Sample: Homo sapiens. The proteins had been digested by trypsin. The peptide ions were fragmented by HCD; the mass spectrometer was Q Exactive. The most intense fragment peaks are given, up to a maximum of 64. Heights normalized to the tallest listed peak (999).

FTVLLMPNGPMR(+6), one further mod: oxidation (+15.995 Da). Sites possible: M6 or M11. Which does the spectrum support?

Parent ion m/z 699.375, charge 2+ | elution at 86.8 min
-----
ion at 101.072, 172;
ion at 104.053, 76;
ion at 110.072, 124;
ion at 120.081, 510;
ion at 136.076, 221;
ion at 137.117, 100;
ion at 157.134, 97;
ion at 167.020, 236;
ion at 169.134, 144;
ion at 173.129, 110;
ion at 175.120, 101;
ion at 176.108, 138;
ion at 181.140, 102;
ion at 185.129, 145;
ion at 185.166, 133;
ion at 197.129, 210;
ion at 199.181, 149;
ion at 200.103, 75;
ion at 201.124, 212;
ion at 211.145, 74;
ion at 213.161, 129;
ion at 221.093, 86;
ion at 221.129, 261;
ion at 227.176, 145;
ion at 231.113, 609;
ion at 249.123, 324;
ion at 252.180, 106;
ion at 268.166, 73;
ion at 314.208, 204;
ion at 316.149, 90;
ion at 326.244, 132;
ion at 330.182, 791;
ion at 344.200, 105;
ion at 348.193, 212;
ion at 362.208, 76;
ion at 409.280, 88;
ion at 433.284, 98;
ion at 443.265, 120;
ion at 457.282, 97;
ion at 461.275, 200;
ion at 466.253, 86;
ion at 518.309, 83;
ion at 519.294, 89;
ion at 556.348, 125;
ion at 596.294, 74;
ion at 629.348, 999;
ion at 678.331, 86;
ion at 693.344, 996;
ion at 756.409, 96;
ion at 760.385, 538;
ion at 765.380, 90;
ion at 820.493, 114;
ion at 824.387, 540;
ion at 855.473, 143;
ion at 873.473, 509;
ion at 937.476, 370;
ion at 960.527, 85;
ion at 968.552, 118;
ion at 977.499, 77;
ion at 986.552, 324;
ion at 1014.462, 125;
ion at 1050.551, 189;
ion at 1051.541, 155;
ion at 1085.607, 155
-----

What is seen for y5+ at 596.294 and y6+ at 693.344 fits M11 and does not fit M6. The modification resides on M11; written in full, FTVLLMPNGPM(ox)R(+6).

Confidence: 98%
Fragment ions:
- 181.14: y1+
- 596.29: y5+
- 693.34: y6+
- 824.39: y7+
- 937.48: y8+
- 1050.55: y9+
- 249.12: b2+
- 348.19: b3+
- 461.28: b4+
- 629.35: y6-CH4SO+
- 760.39: y7-CH4SO+
- 873.47: y8-CH4SO+
- 986.55: y9-CH4SO+
- 231.11: b2-H2O+
- 330.18: b3-H2O+
- 443.27: b4-H2O+
- 556.35: b5-H2O+
- 221.13: a2+
- 433.28: a4+
- 173.13: int. TV-CO
- 185.17: int. VL-CO
- 199.18: int. LL-CO
- 201.12: int. TV
- 213.16: int. VL
- 227.18: int. LL
- 314.21: int. TVL
- 326.24: int. VLL
- 104.05: imm M
- 120.08: imm F